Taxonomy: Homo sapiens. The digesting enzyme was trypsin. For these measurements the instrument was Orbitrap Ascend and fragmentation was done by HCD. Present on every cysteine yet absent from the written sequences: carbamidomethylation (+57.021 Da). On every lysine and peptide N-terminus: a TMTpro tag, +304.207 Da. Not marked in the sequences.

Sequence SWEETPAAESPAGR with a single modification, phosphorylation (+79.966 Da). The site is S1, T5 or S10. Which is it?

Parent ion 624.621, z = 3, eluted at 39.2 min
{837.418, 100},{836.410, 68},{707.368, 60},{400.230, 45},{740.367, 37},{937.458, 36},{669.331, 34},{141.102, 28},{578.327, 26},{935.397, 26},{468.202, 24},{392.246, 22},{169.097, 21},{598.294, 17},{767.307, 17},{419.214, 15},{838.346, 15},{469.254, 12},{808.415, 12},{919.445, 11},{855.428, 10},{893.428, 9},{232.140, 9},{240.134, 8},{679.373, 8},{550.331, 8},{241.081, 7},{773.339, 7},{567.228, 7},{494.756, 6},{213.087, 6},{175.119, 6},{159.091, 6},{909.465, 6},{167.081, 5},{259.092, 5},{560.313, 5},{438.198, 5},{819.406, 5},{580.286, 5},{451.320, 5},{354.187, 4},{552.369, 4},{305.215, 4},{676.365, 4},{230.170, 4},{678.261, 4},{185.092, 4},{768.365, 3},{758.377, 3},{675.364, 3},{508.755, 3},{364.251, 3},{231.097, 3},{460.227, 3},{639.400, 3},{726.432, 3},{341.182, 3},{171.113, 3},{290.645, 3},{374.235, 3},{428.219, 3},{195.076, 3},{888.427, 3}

S10, not T5, is consistent with y9++ at 468.202, y9+ at 935.397 and b5+ at 937.458. Agreement with b3+ at 707.368, b4+ at 836.410 and b5+ at 937.458 is found for S10 but not for S1. The site is S10: SWEETPAAES[Phospho]PAGR.

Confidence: firm, 99%
Matched peaks:
141.102	internal-PA-CO
159.091	imm W
169.097	internal-PA
175.119	y1+
213.087	internal-ET-H2O
231.097	internal-ET
232.140	y2+
240.134	internal-PAA
241.081	internal-EE-H2O
259.092	internal-EE
305.215	cleaved tag
341.182	internal-TPAA
364.251	a1+
392.246	b1+
400.230	y4+
419.214	y9-H3PO4++
468.202	y9++
469.254	y5-H3PO4+
550.331	a2+
560.313	b2-H2O+
567.228	y5+
578.327	b2+
598.294	y6-H3PO4+
669.331	y7-H3PO4+
678.261	y6-H2O+
679.373	a3+
707.368	b3+
740.367	y8-H3PO4+
767.307	y7+
808.415	a4+
836.410	b4+
837.418	y9-H3PO4+
838.346	y8+
909.465	a5+
919.445	b5-H2O+
935.397	y9+
937.458	b5+